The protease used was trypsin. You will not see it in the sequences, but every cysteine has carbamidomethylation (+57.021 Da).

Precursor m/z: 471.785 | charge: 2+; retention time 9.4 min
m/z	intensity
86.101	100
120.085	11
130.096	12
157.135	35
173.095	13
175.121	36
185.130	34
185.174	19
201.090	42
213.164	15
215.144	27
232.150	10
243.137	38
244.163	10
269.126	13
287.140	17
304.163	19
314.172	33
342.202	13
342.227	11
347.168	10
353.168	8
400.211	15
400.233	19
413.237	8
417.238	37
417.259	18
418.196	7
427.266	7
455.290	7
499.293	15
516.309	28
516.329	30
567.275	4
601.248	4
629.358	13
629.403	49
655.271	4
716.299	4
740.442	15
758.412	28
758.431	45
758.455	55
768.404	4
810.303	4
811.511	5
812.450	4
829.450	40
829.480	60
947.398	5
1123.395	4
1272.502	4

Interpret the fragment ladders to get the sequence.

In neutral form, the 2+ precursor at m/z 471.785 has a mass of 941.555 Da.

Here is the y series, read from the C-terminus and starting from water plus a proton (19.018):
y1 175.121: +156.103 = R
y2 304.163: +129.042 = E
y3 417.238: +113.075 = L/I
y4 516.309: +99.071 = V
y5 629.403: +113.094 = L/I
y6 758.431: +129.028 = E
y7 829.480: +71.049 = A
From the last y ion to the intact peptide (MH+): 113.08 = L/I

b ions, from the N-terminus, starting at a proton (1.007):
b2 185.130: +184.123 = maybe A + L/I; order not shown
b3 314.172: +129.042 = E
b4 427.266: +113.094 = L/I

IAELVLER matches; calculated mass 941.555 Da. These steps cannot tell L from I.

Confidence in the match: very high
Marked peaks: 157.14: a2, 173.10: int AE-CO, 175.12: y1, 185.13: b2, 201.09: int AE, 213.16: int LV, 215.14: int EL-CO, 243.14: int EL, 287.14: y2-NH3, 304.16: y2, 314.17: b3, 342.20: int ELV, 400.21: y3-NH3, 413.24: int AELV, 417.24: y3, 427.27: b4, 455.29: int ELVL, 499.29: y4-NH3, 516.31: y4, 629.40: y5, 740.44: y6-H2O, 758.43: y6, 812.45: y7-NH3, 829.48: y7